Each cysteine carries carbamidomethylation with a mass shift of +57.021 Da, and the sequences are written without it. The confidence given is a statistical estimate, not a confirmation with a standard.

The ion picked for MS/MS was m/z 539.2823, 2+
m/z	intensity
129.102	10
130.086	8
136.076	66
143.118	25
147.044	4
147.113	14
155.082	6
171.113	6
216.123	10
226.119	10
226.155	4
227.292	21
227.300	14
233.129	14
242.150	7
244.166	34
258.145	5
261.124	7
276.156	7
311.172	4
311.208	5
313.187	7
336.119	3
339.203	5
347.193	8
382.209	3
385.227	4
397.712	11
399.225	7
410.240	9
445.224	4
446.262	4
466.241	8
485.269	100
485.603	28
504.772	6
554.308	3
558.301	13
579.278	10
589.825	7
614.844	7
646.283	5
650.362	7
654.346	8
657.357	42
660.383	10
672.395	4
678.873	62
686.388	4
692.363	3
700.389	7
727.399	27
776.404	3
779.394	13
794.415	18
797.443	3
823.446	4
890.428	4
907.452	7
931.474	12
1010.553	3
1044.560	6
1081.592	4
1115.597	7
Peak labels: [(129.102, "y_1-H2O+"), (130.086, "y_1-NH3+"), (136.076, "imm. Y"), (143.118, "a_2+"), (147.113, "y_1+"), (171.113, "b_2+"), (226.155, "y_2-H2O+"), (244.166, "y_2+"), (336.119, "internal YGD"), (445.224, "y_8-H2O++"), (579.278, "y_5+"), (692.363, "y_6+"), (779.394, "y_7+"), (890.428, "y_8-NH3+"), (907.452, "y_8+")]
Candidate: GIQSLYGDPK, probability 0.99
Formula: C48H76N12O16; Precursor mass error: -0.2 ppm; Source protein: Macrophage metalloelastase (MMP12, P39900); Protein's organism: Homo sapiens; Neutral mass: 1076.550 Da

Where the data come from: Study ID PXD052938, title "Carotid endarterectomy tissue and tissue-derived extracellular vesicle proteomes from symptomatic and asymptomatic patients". The biological source of the sample is Homo sapiens. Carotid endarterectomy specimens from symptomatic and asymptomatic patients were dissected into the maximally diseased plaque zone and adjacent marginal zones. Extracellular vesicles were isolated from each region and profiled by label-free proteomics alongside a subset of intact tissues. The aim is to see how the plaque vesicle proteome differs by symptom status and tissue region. Proteolysis: trypsin. Fragment spectra were generated by HCD and measured on Orbitrap Exploris 480.